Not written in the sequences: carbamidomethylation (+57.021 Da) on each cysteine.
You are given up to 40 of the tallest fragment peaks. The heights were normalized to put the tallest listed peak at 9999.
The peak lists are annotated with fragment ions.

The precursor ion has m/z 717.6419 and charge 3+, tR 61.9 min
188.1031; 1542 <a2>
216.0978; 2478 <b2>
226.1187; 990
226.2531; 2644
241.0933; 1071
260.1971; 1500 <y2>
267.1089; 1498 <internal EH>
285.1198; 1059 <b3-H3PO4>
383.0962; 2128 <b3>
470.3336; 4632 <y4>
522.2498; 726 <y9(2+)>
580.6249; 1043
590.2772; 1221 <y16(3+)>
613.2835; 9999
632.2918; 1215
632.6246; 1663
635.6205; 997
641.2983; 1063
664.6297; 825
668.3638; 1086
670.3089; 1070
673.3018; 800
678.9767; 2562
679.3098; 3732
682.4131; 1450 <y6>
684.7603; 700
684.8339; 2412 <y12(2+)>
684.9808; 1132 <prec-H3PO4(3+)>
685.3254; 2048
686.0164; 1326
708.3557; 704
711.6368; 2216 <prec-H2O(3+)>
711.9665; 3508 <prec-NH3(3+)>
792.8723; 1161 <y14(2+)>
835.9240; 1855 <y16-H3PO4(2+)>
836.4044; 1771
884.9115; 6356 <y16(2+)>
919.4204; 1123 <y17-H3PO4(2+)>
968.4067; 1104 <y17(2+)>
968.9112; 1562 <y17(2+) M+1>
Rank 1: NTS(+79.97)PSSEPVEHGS(+79.97)PDPILK
Probability: 0.90
Formula: C85H137N23O38P2; Precursor error: +3.2 ppm; Cleavages seen: 8 of 18; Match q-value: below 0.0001

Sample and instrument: Source organism: Arabidopsis thaliana. The sample: strain: Col-0; genotype: wild type; material: root; treatment: abscisic acid (ABA); dose: 50 µM; time: 0 min; extract: phosphopeptide enrichment (HAMMOC). Enzymatic digestion was performed using trypsin. Spectra from Q Exactive, fragmentation method HCD.